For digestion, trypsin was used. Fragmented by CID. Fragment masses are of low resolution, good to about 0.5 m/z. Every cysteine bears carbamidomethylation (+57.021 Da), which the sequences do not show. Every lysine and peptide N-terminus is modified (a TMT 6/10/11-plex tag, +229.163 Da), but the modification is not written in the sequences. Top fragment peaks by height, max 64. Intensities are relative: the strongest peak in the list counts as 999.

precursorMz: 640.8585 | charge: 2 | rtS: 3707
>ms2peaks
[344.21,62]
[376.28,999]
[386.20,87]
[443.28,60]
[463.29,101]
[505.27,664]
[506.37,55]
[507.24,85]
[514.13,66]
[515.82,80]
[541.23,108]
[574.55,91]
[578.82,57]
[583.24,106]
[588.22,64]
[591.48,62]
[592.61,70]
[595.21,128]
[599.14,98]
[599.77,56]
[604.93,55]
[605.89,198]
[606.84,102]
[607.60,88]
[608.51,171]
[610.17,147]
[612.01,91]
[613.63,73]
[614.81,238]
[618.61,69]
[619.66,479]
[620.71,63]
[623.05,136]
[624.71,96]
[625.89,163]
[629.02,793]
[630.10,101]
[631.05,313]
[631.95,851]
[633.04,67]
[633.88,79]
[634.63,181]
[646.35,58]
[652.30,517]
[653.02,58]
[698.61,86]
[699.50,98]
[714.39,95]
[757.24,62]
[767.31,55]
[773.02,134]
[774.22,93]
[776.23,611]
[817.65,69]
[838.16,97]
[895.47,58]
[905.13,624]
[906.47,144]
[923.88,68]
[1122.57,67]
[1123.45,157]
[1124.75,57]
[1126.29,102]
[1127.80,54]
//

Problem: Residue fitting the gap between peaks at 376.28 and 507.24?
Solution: The gap amounts to 130.96; the matching residue is methionine (M) at residue mass 131.04.

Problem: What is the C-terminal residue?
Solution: Lysine, K.

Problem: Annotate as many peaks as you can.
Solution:
344.21 b1
376.28 y1
443.28 b2
507.24 y2
514.13 b3
631.95 precursor-H2O^2
757.24 b5-NH3
767.31 y4

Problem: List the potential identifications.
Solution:
1) NVAMEMK (prob. 0.85)

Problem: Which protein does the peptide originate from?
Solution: Adenylate cyclase type 1 (Adcy1, O88444), residues 273 to 279.

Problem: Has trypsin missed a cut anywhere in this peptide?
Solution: Missed cleavages: none.

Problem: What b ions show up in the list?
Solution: b1, b2 and b3.

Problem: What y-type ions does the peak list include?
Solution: y1, y2 and y4.